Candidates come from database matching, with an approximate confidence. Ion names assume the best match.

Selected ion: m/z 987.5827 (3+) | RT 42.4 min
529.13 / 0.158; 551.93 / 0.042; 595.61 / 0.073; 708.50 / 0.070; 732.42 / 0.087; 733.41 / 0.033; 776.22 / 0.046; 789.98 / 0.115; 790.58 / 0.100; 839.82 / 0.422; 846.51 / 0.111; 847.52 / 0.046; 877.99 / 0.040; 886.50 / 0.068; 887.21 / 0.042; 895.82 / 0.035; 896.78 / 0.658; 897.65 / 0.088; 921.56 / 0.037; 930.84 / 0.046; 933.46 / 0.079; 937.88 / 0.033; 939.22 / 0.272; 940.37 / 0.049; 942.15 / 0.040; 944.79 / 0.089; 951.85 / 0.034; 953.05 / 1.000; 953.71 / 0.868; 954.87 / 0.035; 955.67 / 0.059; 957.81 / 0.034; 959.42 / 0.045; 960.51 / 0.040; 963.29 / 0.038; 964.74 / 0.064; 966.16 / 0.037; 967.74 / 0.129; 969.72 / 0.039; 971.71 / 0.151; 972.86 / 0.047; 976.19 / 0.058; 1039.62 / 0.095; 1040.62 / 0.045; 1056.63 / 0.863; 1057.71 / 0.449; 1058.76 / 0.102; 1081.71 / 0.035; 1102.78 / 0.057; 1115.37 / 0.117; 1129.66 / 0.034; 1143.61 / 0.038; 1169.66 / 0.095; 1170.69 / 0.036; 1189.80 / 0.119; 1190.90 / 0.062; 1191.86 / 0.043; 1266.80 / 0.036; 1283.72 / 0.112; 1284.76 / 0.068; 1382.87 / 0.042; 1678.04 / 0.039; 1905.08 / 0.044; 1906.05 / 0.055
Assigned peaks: y5+ = 732.42 | y6+ = 846.51 | y7+ = 959.42 | y8+ = 1056.63 | y8++ = 529.13 | y9+ = 1169.66 | y10+ = 1283.72 | y11+ = 1382.87 | y14++ = 886.50 | b6+ = 1102.78 | b6++ = 551.93 | b7+ = 1189.80 | b7++ = 595.61 | b9++ = 708.50 | b10++ = 789.98 | b11+ = 1678.04 | b11++ = 839.82 | b12++ = 896.78 | b13+ = 1905.08 | b13++ = 953.05 | b16++ = 1115.37 | b17++ = 1143.61 | b20+++ = 939.22 | y8-NH3+ = 1039.62 | b13-NH3++ = 944.79 | y5+ isotope = 733.41 | y6+ isotope = 847.52 | y8-NH3+ isotope = 1040.62 | y8+ isotope = 1057.71 | y9+ isotope = 1170.69 | b7+ isotope = 1190.90 | y10+ isotope = 1284.76 | b13+ isotope = 1906.05
Suggested sequence: (tmt)-LK(tmt)AFLASPEYVNLPINGNGK(tmt)Q (prob. 0.99)
PTMs: a TMT 6/10/11-plex tag on the N-terminus, a TMT 6/10/11-plex tag on K2 and a TMT 6/10/11-plex tag on K20
Elemental formula: C128[13C]12H225N30[15N]3O36
Precursor error: +5.4 ppm
Intensity explained: 69%
Bond coverage: 12 of 20
Protein: Glutathione S-transferase P (GSTP1, P09211)
Position in protein: 190-210
Taxon: Homo sapiens
Neutral mass: 2959.726 Da
Order not shown by the fragments: L1-A6, P8-E9, N18-K20

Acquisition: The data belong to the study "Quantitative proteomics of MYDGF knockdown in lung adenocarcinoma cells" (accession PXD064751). Species: Homo sapiens. Proteins were subjected to digestion with trypsin. Fragmentation was carried out by CID, with Orbitrap Fusion Lumos as the instrument. Expect fragment mass errors of up to 0.5 m/z.